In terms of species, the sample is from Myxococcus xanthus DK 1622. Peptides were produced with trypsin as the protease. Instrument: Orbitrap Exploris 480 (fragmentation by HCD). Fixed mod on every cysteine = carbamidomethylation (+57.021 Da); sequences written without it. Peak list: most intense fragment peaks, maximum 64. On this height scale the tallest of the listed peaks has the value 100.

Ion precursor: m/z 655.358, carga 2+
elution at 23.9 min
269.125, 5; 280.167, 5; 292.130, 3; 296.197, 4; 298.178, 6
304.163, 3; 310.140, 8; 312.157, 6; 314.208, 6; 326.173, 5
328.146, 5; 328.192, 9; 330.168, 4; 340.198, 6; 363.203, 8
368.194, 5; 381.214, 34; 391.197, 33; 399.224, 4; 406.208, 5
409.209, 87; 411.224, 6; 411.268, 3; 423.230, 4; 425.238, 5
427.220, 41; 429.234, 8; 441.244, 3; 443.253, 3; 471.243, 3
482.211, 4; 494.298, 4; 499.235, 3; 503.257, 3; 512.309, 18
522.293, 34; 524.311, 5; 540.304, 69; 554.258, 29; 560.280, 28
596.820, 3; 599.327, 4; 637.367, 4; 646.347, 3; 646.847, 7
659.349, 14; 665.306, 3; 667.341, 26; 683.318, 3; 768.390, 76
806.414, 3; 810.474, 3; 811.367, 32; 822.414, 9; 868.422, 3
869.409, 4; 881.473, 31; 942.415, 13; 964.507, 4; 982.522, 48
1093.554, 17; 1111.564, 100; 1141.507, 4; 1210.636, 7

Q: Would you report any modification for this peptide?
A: No modifications to list.

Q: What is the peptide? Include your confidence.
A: VVETLTLYSER
ID confidence: 90%

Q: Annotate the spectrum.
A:
m/z 304.16: y2 +ER
m/z 391.20: y3 +S
m/z 554.26: y4 +Y
m/z 667.34: y5 +L
m/z 768.39: y6 +T
m/z 881.47: y7 +L
m/z 441.24: y7++
m/z 982.52: y8 +T
m/z 1111.56: y9 +E
m/z 1210.64: y10 +V
m/z 429.23: b4
m/z 964.51: y8-H2O
m/z 1093.55: y9-H2O
m/z 596.82: y10-H2O++
m/z 411.22: b4-H2O
m/z 524.31: b5-H2O
m/z 646.35: p-H2O++
m/z 646.85: p-NH3++
m/z 312.16: int. VET-H2O
m/z 330.17: int. VET
m/z 443.25: int. VETL
Likely also present: NAHSATTWSGQYVGGAEAR (3+, m/z 654.97): y5 503.26, y6 560.28, y7 659.35, y8 822.41, b11 1141.51